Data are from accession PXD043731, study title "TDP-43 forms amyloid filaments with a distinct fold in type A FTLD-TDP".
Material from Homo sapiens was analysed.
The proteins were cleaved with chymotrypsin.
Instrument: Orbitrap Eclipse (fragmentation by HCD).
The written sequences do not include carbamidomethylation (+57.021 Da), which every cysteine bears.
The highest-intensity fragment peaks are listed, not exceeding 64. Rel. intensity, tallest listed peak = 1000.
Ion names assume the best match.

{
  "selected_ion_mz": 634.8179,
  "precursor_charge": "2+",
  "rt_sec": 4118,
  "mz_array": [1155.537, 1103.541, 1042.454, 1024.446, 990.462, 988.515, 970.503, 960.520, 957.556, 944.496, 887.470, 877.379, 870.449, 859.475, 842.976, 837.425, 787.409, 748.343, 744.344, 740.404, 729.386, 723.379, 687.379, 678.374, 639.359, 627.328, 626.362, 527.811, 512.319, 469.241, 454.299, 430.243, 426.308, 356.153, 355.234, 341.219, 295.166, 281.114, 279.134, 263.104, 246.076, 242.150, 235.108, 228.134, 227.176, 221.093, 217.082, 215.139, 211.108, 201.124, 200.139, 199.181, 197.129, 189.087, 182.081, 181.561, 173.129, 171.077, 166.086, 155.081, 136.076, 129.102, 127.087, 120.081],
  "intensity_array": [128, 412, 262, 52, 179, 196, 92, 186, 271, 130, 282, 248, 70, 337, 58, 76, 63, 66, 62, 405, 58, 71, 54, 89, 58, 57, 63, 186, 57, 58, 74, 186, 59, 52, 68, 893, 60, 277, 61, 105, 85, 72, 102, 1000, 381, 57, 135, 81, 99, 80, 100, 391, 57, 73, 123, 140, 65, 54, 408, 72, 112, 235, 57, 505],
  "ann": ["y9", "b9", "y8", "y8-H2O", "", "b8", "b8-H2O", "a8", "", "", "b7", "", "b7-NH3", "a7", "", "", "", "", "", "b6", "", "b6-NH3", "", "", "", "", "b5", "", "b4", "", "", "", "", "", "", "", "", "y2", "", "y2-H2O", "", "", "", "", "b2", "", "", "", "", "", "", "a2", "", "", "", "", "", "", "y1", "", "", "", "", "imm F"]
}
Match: ILERNNFTDF (confidence 99%)
Mods: none | Error: +1.2 ppm | Intensity explained: 44% | Bonds covered: 8 of 9 | From protein: Adenosine 5'-monophosphoramidase HINT3 (HINT3, Q9NQE9) | Taxon: Homo sapiens | Order not fixed by the main ion series: E3-R4